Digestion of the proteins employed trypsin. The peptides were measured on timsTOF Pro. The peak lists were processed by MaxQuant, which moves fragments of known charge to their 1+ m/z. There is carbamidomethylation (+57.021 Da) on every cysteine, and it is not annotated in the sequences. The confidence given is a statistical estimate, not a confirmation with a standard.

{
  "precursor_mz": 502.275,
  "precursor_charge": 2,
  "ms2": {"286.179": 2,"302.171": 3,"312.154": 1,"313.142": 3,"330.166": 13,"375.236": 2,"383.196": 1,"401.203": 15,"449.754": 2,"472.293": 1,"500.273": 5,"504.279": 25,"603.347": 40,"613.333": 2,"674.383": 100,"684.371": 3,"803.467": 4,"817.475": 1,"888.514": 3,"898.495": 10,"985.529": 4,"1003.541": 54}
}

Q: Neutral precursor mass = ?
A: The value is 1002.535 Da, the product of (m/z − 1.00728) and 2.

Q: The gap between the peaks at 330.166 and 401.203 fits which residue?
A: Observed 71.037, residue mass 71.037, matched to alanine (A).

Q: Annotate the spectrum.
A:
375.236,y3
504.279,y4
603.347,y5
674.383,y6
888.514,y7
330.166,b2
401.203,b3
500.273,b4
312.154,b2-H2O
313.142,b2-NH3
383.196,b3-H2O
1003.541,prec

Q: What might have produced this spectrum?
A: DK[+86.0368]AVESLR
Confidence: 0.90
Also possible: none

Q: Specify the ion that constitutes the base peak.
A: m/z 674.383 is assigned as y6, that is, the last 6 residues (AVESLR), charge 1+.